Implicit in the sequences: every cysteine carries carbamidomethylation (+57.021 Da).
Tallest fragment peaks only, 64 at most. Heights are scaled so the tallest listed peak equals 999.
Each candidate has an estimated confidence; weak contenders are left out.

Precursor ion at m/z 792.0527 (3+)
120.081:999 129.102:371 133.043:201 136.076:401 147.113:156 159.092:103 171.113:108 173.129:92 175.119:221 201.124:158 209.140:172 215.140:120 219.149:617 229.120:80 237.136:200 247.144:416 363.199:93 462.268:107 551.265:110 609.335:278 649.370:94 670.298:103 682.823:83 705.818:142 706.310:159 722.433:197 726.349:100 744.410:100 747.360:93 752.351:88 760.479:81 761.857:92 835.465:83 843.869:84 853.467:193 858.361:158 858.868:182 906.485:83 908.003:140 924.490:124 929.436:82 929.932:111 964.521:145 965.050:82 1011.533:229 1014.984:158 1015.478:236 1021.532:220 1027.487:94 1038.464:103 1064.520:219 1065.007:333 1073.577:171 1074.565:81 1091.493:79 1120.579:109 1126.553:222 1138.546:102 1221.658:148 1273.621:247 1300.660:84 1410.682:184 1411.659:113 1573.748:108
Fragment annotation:
- y1 +R, 175.119
- y3 +TS, 363.199
- y4 +V, 462.268
- y5 +F, 609.335
- y6 +L, 722.433
- y7 +M, 853.467
- y8 +A, 924.490
- y9 +S, 1011.533
- y10 +D, 1126.553
- y11 +F, 1273.621
- y12 +H, 1410.682
- y13 +Y, 1573.748
- y15^2 +HF, 929.436
- y17^2 +GN, 1014.984
- y18^2 +V, 1064.520
- b2 +VF, 247.144
- b9^2, 551.265
- y7-18, 835.465
- y8-18, 906.485
- b13-18^2, 752.351
- b19-18^2, 1091.493
- a2, 219.149
- internal-VT-28, 173.129
- internal-VT, 201.124
- imm. F, 120.081
- imm. Y, 136.076
- y15^2 M+1, 929.932
- y17^2 M+1, 1015.478
Putative peptide: VFVGNHFYHFDSAMLFVTSR
Estimated probability: 0.99
Elemental formula: C112H156N28O28S
Precursor error: -0.1 ppm
Matched intensity: 56%
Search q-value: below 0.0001
Observed mass: 2373.136 Da
Residues the ladder does not order: V1-F2, G4-N5, H6-F7, T18-S19

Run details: The sample was sourced from Dicentrarchus labrax. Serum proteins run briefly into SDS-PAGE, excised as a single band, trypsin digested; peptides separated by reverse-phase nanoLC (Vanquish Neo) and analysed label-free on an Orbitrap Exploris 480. The sample: material: blood serum. Cleavage enzyme: trypsin. The instrument was Orbitrap Exploris 480.